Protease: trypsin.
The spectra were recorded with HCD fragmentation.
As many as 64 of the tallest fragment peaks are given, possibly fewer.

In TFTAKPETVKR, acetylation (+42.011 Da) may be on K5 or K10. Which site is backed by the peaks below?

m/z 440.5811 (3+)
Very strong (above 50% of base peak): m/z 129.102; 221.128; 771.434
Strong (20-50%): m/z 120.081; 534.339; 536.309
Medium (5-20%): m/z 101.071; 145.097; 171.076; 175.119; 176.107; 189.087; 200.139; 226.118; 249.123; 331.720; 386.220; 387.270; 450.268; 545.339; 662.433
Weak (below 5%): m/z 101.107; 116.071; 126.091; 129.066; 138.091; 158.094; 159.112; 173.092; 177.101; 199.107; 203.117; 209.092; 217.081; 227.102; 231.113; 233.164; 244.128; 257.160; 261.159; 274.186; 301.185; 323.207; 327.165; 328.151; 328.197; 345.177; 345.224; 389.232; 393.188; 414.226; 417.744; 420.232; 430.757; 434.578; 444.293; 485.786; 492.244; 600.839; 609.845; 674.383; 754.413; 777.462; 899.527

The modification is placed on K10, which gives TFTAKPETVK[Acetyl]R. Localization to K10 is in line with y6(2+) at 386.220, y4 at 545.339 and y6 at 771.434; localization to K5 is not.

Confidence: 0.90
Assignments: 101.107 (immonium K), 120.081 (immonium F), 126.091 (immonium K(ac)-NH3), 145.097 (internal TA-CO), 158.094 (y1-NH3), 173.092 (internal TA), 175.119 (y1), 199.107 (internal PE-CO), 200.139 (internal AK), 209.092 (internal PE-H2O), 221.128 (a2), 227.102 (internal PE), 231.113 (b2-H2O), 249.123 (b2), 301.185 (internal TAK), 328.151 (internal PET), 328.197 (y2-NH3), 345.224 (y2), 386.220 (y6(2+)), 434.578 (precursor-H2O(3+)), 444.293 (y3), 450.268 (y7(2+)), 485.786 (y8(2+)), 536.309 (y9(2+)), 545.339 (y4), 600.839 (y10-H2O(2+)), 609.845 (y10(2+)), 674.383 (y5), 754.413 (y6-NH3), 771.434 (y6), 899.527 (y7)